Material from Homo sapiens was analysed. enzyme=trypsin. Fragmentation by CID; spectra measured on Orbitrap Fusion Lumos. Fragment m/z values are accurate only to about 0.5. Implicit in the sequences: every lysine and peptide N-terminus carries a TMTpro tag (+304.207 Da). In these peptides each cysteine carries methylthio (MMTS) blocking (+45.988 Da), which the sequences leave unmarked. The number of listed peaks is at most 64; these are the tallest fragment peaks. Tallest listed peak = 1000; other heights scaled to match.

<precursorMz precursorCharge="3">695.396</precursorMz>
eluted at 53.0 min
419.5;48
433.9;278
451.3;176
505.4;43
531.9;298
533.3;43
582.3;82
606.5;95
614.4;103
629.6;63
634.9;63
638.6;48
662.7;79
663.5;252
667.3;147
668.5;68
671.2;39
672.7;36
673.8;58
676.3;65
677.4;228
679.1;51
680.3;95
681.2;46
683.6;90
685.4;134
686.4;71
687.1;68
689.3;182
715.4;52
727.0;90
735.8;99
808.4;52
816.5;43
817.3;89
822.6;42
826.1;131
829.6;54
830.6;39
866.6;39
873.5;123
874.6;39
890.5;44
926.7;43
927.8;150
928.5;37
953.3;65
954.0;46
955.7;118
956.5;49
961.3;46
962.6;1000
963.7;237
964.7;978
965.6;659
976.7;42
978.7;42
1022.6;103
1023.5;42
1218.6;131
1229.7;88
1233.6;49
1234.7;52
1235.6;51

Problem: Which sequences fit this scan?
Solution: EKPVCGTTYK - 0.99

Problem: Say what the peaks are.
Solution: y1+ at 451.3 | y2+ at 614.4 | y3+ at 715.4 | y4+ at 816.5 | y5+ at 873.5 | y6+ at 1022.6 | y8+ at 1218.6 | y9++ at 826.1 | b2+ at 866.6 | b2++ at 433.9 | b4++ at 531.9 | b5++ at 606.5 | b6++ at 634.9 | b7++ at 685.4 | b8++ at 735.8 | b8-H2O++ at 727.0 | y5+ M+1 at 874.6 | y6+ M+1 at 1023.5

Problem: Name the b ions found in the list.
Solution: b2, b4, b5, b6, b7 and b8.

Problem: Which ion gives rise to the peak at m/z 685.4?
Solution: At m/z 685.4: b7++, corresponding to the first 7 residues (EKPVCGT), charge 2+.

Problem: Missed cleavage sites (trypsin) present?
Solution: No.

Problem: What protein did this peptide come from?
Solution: Caprin-1 (CAPRIN1, Q14444), residues 222 to 231.